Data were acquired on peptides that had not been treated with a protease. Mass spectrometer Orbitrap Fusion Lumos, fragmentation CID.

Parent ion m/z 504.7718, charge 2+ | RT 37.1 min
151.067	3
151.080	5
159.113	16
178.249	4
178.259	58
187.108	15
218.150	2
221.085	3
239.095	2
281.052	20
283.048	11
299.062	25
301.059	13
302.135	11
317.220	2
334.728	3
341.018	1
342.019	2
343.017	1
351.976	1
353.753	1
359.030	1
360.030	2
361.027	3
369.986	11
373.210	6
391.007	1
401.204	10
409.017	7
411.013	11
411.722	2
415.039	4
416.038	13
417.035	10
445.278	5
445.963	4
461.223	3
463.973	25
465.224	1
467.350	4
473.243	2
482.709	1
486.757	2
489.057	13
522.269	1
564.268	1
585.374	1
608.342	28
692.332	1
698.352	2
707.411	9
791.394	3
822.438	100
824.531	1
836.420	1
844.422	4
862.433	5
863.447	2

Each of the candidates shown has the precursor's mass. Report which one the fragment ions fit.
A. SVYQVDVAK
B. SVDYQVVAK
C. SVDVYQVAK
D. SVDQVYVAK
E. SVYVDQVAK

C, which is SVDVYQVAK.

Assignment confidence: 99%
Marked peaks: y2 (218.150); y3 (317.220); y4 (445.278); y5 (608.342); y6 (707.411); y7 (822.438); y7++ (411.722); b2 (187.108); b3 (302.135); b4 (401.204); b5 (564.268); b6 (692.332); b7 (791.394); b8 (862.433); b8-H2O (844.422); a2 (159.113); a4 (373.210)